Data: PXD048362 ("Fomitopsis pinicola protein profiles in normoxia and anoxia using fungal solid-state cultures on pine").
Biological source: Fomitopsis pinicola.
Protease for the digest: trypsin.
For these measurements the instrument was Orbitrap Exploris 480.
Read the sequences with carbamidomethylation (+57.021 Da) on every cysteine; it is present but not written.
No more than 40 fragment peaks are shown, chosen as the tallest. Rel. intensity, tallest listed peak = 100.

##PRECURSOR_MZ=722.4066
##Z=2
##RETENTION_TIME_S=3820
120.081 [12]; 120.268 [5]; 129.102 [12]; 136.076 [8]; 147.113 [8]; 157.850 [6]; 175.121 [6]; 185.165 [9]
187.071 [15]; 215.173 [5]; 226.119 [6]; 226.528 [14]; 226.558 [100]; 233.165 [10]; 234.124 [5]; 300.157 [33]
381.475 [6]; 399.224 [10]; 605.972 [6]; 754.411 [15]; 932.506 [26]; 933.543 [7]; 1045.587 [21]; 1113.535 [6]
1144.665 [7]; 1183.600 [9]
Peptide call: GELVITNDGATILK
Certainty: highly likely
Runners-up: -
Mods: none; Precursor mass error: +0.4 ppm; Cleavages seen: 5 of 13; From protein: T-complex protein 1 subunit delta (FOMPIDRAFT_1132484, S8DW79); Position in protein: 36-49; Residues the ladder does not order: G1-E2, T6-L13
Assigned peaks:
129.102: y1-H2O
147.113: y1
187.071: b2
300.157: b3
399.224: b4
932.506: y9
1045.587: y10
1144.665: y11